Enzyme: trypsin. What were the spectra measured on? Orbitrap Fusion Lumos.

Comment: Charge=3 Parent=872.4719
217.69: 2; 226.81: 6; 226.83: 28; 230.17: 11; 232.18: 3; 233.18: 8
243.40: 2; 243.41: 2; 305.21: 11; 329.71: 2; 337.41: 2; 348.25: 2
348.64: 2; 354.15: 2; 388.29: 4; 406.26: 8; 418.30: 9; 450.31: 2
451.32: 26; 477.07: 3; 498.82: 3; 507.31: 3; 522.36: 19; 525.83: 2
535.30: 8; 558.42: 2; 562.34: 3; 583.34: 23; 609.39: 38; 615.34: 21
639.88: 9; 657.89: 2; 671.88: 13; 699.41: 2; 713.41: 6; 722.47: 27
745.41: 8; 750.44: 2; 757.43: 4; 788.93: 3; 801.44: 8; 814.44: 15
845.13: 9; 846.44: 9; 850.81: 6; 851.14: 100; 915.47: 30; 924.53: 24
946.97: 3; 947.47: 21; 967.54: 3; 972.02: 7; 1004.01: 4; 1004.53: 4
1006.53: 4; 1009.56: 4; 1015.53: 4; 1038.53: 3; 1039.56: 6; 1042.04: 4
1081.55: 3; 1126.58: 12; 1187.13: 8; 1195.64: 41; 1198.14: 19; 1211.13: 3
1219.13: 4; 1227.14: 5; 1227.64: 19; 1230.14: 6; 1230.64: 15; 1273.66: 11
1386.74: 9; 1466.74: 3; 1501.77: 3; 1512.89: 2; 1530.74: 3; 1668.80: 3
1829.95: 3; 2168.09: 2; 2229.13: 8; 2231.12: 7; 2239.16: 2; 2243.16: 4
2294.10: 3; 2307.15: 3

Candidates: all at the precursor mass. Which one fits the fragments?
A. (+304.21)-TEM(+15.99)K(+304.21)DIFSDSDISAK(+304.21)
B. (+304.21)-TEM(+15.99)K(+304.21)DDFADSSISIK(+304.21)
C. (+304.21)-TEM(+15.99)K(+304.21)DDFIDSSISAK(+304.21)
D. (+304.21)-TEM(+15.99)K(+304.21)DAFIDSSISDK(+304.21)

(A)
Totals of matched b and y ions: 20 for A, 7 for B, 12 for C and 7 for D.

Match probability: 99%
Ion assignments:
851.14 → prec-CH4SO^3
609.39 → y3
722.47 → y4
451.32 → y1
924.53 → y6
947.47 → b11^2
615.34 → b5^2
522.36 → y2
671.88 → b6^2
1126.58 → y8
305.21 → whole tag
1273.66 → y9
846.44 → b9^2
1386.74 → y10
745.41 → b7^2
535.30 → b2
406.26 → b1
1039.56 → y7
1004.01 → b12^2
1038.53 → b13-H2O^2
788.93 → b8^2
967.54 → y12^2
1501.77 → y11
507.31 → a2